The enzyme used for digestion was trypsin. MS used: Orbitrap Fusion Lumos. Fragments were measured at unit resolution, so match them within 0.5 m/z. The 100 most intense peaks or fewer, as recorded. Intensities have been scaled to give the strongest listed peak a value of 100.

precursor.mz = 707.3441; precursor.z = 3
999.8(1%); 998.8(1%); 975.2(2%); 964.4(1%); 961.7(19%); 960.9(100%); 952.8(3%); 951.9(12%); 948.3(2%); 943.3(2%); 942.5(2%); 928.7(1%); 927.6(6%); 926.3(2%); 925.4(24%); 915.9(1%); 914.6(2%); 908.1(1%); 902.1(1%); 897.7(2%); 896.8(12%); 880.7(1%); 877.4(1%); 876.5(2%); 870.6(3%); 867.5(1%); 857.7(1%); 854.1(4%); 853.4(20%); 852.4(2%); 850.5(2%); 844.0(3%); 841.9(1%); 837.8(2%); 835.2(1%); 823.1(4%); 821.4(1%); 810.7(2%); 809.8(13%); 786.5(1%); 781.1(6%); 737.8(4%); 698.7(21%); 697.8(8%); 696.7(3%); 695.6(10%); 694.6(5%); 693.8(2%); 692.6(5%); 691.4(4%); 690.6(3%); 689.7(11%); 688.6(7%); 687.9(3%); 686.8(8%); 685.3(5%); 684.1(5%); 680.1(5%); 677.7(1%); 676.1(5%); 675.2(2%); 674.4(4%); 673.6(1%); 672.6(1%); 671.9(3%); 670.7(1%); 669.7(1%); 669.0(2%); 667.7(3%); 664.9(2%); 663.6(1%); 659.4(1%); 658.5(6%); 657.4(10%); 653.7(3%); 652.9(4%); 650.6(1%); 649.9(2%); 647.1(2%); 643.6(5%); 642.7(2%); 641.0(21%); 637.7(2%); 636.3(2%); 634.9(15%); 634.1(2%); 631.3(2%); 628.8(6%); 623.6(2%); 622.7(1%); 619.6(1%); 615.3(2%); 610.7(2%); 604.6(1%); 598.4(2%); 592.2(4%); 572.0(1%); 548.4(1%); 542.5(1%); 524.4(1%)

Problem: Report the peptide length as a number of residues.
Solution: Residue count: 22.

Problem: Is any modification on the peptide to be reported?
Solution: No modification to report.

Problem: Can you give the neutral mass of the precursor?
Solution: 2119.010 Da, obtained as 3 × (m/z − 1.00728).

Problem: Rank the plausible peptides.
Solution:
1) TVAGSSGSSSAGAADVMQQRPR (firm)

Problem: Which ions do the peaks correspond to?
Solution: 809.8 [y16++], 853.4 [y17++], 896.8 [y18++], 960.9 [y20++], 641.0 [y20+++], 925.4 [y19++ or b20++]

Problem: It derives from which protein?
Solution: Deubiquitinating enzyme MINDY-3/4 conserved domain-containing protein (SELMODRAFT_271951, D8SX15), residues 484 to 505.

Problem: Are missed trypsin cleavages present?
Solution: No.